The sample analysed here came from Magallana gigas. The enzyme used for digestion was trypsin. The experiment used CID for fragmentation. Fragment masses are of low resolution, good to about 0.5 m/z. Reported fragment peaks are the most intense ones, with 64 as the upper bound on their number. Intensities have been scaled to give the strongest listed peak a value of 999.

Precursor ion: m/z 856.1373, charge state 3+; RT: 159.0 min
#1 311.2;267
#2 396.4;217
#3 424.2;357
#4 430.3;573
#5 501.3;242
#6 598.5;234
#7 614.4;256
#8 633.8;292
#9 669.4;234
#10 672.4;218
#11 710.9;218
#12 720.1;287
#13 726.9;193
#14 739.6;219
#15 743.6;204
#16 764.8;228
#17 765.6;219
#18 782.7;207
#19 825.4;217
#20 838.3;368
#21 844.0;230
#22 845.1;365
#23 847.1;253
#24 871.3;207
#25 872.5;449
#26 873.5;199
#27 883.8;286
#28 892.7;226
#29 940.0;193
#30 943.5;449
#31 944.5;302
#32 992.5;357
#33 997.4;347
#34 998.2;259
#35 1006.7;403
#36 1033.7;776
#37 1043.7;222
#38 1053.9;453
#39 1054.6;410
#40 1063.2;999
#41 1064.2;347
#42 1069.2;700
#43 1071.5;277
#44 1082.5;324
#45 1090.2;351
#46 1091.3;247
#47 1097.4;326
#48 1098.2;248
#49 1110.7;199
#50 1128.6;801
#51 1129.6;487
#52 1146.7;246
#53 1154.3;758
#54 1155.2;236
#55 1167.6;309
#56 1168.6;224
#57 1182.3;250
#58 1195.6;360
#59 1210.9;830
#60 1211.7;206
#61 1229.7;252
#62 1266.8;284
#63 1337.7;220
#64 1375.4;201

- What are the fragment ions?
  * 430.3 = y4
* 501.3 = y5
* 614.4 = y6
* 872.5 = y8
* 943.5 = y9
* 1071.5 = y10
* 1128.6 = y11
* 1229.7 = y12
* 892.7 = y18++
* 1006.7 = y20++
* 1063.2 = y21++
* 1082.5 = b10
* 1195.6 = b11
* 598.5 = b11++
* 1266.8 = b12
* 633.8 = b12++
* 1337.7 = b13
* 669.4 = b13++
* 720.1 = b14++
* 1033.7 = b20++
* 1069.2 = b21++
* 1097.4 = b22++
* 1154.3 = b23++
* 1210.9 = b24++
* 940.0 = y19-H2O++
* 311.2 = b3-H2O
* 424.2 = b4-H2O
* 710.9 = b14-H2O++
* 739.6 = b15-H2O++
* 1110.7 = y22-H2O++ or y11-H2O
* 873.5 = y8 13C
* 944.5 = y9 13C
* 1129.6 = y11 13C

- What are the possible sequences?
  EQAILDLGELLAATGQAEELAGLIK
ID confidence: 99%

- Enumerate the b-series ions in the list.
  b10, b11, b12, b13, b14, b20, b21, b22, b23 and b24.

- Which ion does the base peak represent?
  Ion y21++ is the peak at m/z 1063.2: the last 21 residues (LDLGELLAATGQAEELAGLIK), charge 2+.

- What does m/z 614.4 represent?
  The peak at m/z 614.4 belongs to y6, i.e. the last 6 residues (LAGLIK), charge 1+.